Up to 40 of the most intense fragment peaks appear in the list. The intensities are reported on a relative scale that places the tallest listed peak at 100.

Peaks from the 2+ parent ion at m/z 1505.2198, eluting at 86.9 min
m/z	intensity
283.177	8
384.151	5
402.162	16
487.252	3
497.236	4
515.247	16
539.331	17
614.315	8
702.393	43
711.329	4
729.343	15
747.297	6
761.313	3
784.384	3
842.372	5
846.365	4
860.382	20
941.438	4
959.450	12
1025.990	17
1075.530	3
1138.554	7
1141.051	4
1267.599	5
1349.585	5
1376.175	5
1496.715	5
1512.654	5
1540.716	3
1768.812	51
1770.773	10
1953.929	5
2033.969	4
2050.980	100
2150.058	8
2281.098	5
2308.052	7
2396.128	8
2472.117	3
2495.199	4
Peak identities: 283.177 is int(PGK); 384.151 is b5-H2O; 402.162 is b5; 487.252 is a6; 497.236 is b6-H2O; 515.247 is b6; 539.331 is y5; 614.315 is b7; 702.393 is y6; 711.329 is b8-H2O; 729.343 is b8; 842.372 is b9-H2O; 860.382 is b9; 941.438 is b10-H2O; 959.450 is b10; 1025.990 is y18^2+; 1075.530 is y19^2+; 1138.554 is y10; 1141.051 is y20^2+; 1267.599 is y11; 1496.715 is prec-NH3^2+; 1540.716 is y13; 1768.812 is y15; 1953.929 is y17; 2033.969 is y18-NH3; 2050.980 is y18; 2150.058 is y19; 2281.098 is y20; 2308.052 is b22; 2396.128 is y21; 2495.199 is y22
Possible peptides: {"SGDAAIVDMVPGKPMC(pam)VESFSDYPPLGR": "low"}
Neutral mass: 3008.425 Da

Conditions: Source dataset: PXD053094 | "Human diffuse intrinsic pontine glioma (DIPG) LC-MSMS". Derived from Homo sapiens. Conditions of this sample: material: anti-Flag immunoprecipitate from whole-cell lysate; extract: Flag affinity pull-down, SDS-PAGE gel bands. Enzymatic digestion was performed using trypsin. Spectra were acquired by HCD fragmentation; the instrument was Q Exactive HF.